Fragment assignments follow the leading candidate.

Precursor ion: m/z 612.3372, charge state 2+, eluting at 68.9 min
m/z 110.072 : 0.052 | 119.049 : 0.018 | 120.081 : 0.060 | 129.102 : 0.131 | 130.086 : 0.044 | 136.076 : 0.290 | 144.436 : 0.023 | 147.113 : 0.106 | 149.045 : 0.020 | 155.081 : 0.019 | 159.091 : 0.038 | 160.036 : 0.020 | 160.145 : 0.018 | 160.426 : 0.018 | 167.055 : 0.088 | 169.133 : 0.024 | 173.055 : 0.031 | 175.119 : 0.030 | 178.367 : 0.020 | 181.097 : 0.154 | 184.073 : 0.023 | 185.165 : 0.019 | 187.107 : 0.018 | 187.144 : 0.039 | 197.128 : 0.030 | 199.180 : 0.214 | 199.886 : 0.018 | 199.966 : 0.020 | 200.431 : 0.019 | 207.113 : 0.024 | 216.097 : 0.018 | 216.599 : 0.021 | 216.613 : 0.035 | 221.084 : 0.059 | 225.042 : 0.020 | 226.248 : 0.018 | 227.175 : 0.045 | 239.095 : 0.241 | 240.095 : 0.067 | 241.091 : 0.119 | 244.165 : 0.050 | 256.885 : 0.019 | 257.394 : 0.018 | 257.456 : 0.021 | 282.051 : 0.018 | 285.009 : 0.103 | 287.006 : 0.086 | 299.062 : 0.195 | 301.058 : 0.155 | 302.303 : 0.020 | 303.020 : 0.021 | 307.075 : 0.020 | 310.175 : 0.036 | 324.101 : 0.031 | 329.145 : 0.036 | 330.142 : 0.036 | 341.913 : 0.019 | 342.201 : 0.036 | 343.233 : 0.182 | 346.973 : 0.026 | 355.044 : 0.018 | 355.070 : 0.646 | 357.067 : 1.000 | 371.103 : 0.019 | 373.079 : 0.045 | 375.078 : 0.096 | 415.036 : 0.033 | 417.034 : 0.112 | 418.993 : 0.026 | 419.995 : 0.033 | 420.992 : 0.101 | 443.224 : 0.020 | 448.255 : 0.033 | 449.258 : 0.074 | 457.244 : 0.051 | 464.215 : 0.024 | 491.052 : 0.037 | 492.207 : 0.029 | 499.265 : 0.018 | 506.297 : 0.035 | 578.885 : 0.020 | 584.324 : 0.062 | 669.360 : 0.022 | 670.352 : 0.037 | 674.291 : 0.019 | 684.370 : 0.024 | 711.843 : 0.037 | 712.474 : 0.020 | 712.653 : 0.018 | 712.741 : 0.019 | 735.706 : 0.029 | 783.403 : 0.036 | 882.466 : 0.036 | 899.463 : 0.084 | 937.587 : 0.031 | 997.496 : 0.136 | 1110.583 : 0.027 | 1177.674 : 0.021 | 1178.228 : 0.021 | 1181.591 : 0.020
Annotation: y1 147.113, y3 343.233, y4 506.297, y5 669.360, y6 783.403, y7 882.466, y8 997.496, y9 1110.583, b2 227.175, b3 342.201, y1-H2O 129.102, y1-NH3 130.086, a2 199.180, Y immonium 136.076
Rank 1: IIDVNYYPVK
Assignment confidence: firm
Molecular formula: C59H90N12O16; Monoisotopic mass: 1222.6598 Da; Precursor mass error: +0.1 ppm; Explained intensity: 20%; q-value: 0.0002; Source protein: Ribonucleoside-diphosphate reductase (A0A0F7SUZ5); Position in protein: 479-488

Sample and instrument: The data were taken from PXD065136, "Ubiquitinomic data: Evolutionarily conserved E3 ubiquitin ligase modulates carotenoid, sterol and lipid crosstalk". Sampled organism(s): Phaffia rhodozyma. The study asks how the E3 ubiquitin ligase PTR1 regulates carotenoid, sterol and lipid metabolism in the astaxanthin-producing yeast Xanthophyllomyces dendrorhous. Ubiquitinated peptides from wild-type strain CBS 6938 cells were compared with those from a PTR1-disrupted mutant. Experimental condition: strain: CBS 6938; material: cells; time: 12 h culture; extract: K-ε-GG ubiquitin remnant peptide enrichment. Enzyme used for proteolysis: trypsin. Measured on Q Exactive HF-X (HCD).